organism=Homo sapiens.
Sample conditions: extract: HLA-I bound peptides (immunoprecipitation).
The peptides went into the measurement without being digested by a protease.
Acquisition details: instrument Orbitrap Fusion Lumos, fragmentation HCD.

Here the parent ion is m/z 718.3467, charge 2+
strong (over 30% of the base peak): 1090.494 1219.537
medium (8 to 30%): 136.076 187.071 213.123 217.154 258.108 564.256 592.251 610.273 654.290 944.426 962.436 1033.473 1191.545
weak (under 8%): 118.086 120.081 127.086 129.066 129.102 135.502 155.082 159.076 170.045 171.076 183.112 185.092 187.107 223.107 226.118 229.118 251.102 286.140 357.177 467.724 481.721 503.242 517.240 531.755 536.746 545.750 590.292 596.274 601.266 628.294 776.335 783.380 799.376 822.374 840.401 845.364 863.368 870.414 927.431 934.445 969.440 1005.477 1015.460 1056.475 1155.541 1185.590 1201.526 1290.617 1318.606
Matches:
  YSFGHPSSVAGEVV | near certain, 99%
Calculated monoisotopic mass: 1434.6779 Da | Precursor error: +0.6 ppm | Explained intensity: 78% | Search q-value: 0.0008 | From protein: Carbamoyl-phosphate synthase [ammonia], mitochondrial (CPS1, P31327) | Observed mass: 1434.679 Da
Fragment matches: 1219.537 b12; 1090.494 b11; 217.154 y2; 1033.473 b10; 592.251 b5; 962.436 b9; 136.076 imm Y; 610.273 b12²⁺; 187.071 GE internal; 944.426 b9-H2O; 1191.545 a12; 258.108 AGE internal; 564.256 a5; 1318.606 b13; 229.118 EV internal; 1201.526 b12-H2O; 863.368 b8; 545.750 b11²⁺; 120.081 imm F; 286.140 GEV internal; 934.445 a9; 223.107 a2; 118.086 y1; 517.240 b10²⁺; 251.102 b2; 536.746 b11-H2O²⁺; 776.335 b7; 357.177 VAGE internal; 845.364 b8-H2O; 185.092 PS internal; 481.721 b9²⁺; 1005.477 a10; 129.066 AG internal; 1015.460 b10-H2O; 601.266 b12-H2O²⁺; 1290.617 a13; 159.076 GE-CO internal; 187.107 SV internal; 1185.590 y12